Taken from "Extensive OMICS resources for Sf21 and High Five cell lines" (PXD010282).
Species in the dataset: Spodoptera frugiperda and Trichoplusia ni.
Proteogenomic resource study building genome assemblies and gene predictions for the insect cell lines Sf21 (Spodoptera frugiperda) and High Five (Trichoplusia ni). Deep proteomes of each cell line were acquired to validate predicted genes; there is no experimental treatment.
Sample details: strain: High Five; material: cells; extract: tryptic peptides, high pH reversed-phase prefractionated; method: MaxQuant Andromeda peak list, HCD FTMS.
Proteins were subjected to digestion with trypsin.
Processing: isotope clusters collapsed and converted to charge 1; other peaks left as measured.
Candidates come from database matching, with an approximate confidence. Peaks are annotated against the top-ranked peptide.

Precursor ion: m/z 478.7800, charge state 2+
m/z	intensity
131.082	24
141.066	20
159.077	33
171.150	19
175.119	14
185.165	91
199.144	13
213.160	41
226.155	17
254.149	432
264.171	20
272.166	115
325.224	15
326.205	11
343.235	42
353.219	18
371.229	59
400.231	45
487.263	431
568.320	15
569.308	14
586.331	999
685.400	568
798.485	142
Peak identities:
m/z 175.119: y1
m/z 400.231: y3
m/z 487.263: y4
m/z 586.331: y5
m/z 798.485: y7
m/z 159.077: b2
m/z 371.229: b4
m/z 568.320: y5-H2O
m/z 569.308: y5-NH3
m/z 141.066: b2-H2O
m/z 254.149: b3-H2O
m/z 353.219: b4-H2O
m/z 131.082: a2
m/z 343.235: a4
m/z 171.150: internal VV-CO
m/z 185.165: internal LV-CO
m/z 199.144: internal VV
m/z 213.160: internal LV
Proposed sequence: GTLVVSQPR (99%)
Modifications: none
Chemical formula: C41H73N13O13
Precursor mass error: +0.4 ppm
Intensity explained: 77%
Bond coverage: 5 of 8
Precursor neutral mass: 955.545 Da
Order taken from the database: G1-T2, L3-V4, Q7-P8